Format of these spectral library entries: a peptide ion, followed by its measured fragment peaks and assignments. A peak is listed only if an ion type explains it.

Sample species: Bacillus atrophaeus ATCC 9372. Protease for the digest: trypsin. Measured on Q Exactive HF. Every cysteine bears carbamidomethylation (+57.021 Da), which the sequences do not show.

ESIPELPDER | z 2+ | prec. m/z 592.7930
84.045=0.021 immonium E-H2O
86.097=0.694 immonium L/I
102.055=0.028 a(1)
173.128=0.019 internal-SI-CO
175.119=0.087 y(1)
189.086=0.037 a(2)
199.071=0.245 b(2)-H2O
199.106=0.091 internal-PE-CO
201.122=0.011 internal-SI
213.085=0.013 internal-PD
217.081=0.169 b(2)
227.102=0.323 internal-PE
304.161=0.411 y(2)
312.155=0.117 b(3)-H2O
340.186=0.164 internal-IPE
428.213=0.463 y(7) 2+
484.756=0.022 y(8) 2+
499.214=0.026 y(4)-NH3
516.240=0.325 y(4)
552.264=0.061 internal-PELPD
629.324=0.315 y(5)
740.362=0.010 y(6)-H2O
758.365=0.131 y(6)
838.390=0.015 y(7)-NH3
855.419=1.000 y(7)
Estimated confidence: confident

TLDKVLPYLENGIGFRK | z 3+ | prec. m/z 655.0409
136.076=0.554 immonium Y
143.118=0.202 internal-GI-CO
147.112=0.274 y(1)
171.112=0.175 internal-GI
187.144=1.000 a(2)
215.138=0.314 b(2)
233.128=0.219 internal-PY-CO
244.092=0.178 internal-EN
261.122=0.275 internal-PY
396.231=0.218 y(7) 2+
507.305=0.674 y(4)
620.388=0.190 y(5)
647.347=0.450 y(11) 2+
670.411=0.505 b(6)
677.404=0.522 y(6)
703.891=0.273 y(12) 2+
774.417=0.345 y(7)-NH3
791.452=0.864 y(7)
866.471=0.196 y(15)-NH3 2+
903.458=0.337 y(8)-NH3
920.486=0.622 y(8)
930.538=0.722 b(8)
931.523=0.416 y(16) 2+
1033.564=0.314 y(9)
1293.701=0.596 y(11)
Estimated confidence: confident